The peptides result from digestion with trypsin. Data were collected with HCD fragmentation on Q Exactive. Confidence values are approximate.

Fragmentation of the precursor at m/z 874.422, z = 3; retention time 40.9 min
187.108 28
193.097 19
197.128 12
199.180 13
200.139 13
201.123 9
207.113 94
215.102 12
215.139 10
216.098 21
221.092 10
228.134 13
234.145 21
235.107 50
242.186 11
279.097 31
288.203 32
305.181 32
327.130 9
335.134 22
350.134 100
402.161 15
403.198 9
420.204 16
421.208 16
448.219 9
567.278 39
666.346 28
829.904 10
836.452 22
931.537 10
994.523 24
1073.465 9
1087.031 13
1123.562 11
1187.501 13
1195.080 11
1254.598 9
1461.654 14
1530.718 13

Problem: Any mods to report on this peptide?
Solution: No modification to report.

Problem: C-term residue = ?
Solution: Lysine [K].

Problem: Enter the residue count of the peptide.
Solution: 24 residues in total.

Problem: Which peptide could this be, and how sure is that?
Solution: AYDVNTGEIKFEMEGTGLVFDASK (99%)

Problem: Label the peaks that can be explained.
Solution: 234.15 [y2 +SK]; 305.18 [y3 +A]; 420.20 [y4 +D]; 567.28 [y5 +F]; 666.35 [y6 +V]; 836.45 [y8 +GL]; 994.52 [y10 +GT]; 1123.56 [y11 +E]; 1254.60 [y12 +M]; 1530.72 [y14 +FE]; 829.90 [y15^2 +K]; 1087.03 [y20^2]; 235.11 [b2 +AY]; 350.13 [b3 +D]; 207.11 [a2]; 187.11 [int. DV-CO]; 215.10 [int. DV]; 216.10 [int. NT]; 242.19 [int. IK]; 279.10 [int. YD]; 402.16 [int. NTGE]

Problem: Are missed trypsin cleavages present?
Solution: Count: 1. Location: after K10.

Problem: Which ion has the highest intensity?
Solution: You are looking at b3 at m/z 350.134, which corresponds to the first 3 residues (AYD), charge 1+.

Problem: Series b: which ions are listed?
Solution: b2 and b3.